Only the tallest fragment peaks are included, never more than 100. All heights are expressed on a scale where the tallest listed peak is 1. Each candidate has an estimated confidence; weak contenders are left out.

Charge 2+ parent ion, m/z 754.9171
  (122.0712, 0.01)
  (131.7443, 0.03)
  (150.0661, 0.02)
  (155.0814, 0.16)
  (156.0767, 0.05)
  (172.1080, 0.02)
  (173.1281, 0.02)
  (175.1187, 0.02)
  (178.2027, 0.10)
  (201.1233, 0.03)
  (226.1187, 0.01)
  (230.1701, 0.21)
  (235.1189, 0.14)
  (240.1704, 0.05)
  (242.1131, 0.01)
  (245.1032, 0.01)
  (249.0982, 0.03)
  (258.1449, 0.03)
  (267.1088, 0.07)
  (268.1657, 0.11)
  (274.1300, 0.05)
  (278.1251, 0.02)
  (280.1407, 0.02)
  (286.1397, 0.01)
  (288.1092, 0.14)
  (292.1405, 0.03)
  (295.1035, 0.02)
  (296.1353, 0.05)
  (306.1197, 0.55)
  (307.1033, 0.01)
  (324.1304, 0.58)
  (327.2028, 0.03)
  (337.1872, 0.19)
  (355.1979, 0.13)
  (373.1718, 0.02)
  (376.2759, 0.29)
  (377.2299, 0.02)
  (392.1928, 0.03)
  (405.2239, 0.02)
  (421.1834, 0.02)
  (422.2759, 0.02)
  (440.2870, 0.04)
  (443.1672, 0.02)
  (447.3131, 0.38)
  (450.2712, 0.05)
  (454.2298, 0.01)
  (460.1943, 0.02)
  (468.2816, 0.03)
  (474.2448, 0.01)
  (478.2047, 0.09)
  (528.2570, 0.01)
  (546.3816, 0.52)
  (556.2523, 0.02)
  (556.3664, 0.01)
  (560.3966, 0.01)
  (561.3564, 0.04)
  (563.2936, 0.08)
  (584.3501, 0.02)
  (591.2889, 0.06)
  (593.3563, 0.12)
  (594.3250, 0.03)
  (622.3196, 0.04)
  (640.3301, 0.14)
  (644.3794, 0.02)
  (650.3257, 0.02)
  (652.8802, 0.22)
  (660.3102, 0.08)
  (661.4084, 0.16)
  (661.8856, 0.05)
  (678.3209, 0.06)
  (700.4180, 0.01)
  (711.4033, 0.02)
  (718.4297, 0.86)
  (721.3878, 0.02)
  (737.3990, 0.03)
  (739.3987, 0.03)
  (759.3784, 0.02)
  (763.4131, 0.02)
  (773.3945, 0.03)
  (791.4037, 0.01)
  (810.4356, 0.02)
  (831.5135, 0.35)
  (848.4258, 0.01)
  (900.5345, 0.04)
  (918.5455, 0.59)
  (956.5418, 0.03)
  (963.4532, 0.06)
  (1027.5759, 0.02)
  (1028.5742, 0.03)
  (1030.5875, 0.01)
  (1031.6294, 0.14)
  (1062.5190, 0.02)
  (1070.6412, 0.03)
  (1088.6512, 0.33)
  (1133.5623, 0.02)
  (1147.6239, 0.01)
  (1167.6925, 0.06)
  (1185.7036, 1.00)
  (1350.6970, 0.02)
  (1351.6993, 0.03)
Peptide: GEHPGLSIGDVAK(+229.16)
Posterior probability: 99%
PTMs: a TMT 6/10/11-plex tag on K13
Molecular formula: C63[13C]4H110N17[15N]O21
Calculated mass: 1507.8197 Da
Intensity explained: 83%
Bonds covered: 11 of 12
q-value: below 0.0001
Residues the ladder does not order: G1-E2
Fragment matches:
y1	376.2759
y2	447.3131
y3	546.3816
y4	661.4084
y5	718.4297
y6	831.5135
y7	918.5455
y8	1031.6294
y9	1088.6512
y10	1185.7036
y10^2	593.3563
y11^2	661.8856
b3	324.1304
b4	421.1834
b5	478.2047
b6	591.2889
b7	678.3209
b8	791.4037
b9	848.4258
b10	963.4532
b11	1062.5190
b12	1133.5623
y4-NH3	644.3794
y5-H2O	700.4180
y7-H2O	900.5345
y9-H2O	1070.6412
y10-H2O	1167.6925
y10-H2O^2	584.3501
y11-H2O^2	652.8802
b3-H2O	306.1197
b5-H2O	460.1943
b7-H2O	660.3102
b8-H2O	773.3945
a3	296.1353
a6	563.2936
a7	650.3257
a8	763.4131
int(PG)	155.0814
int(LS-CO)	173.1281
int(LS)	201.1233
int(HP)	235.1189
int(EH-H2O)	249.0982
int(GLS)	258.1449
int(EH)	267.1088
int(PGL)	268.1657
int(IGD)	286.1397
int(HPG)	292.1405
int(PGLS)	355.1979
int(SIGD)	373.1718
int(HPGL)	405.2239
int(PGLSI)	468.2816
tag ion	230.1701

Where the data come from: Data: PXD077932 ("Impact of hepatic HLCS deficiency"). Species of origin: Mus musculus. The sample: run type: fraction series; material: liver; genotype: Hlcs floxed; time: 24 h fasted; tmt mix: eGFP-injected control and iCre-injected Hlcs liver knockout; fraction: 20. The proteins underwent trypsin digestion. Measured on Orbitrap Fusion Lumos (HCD).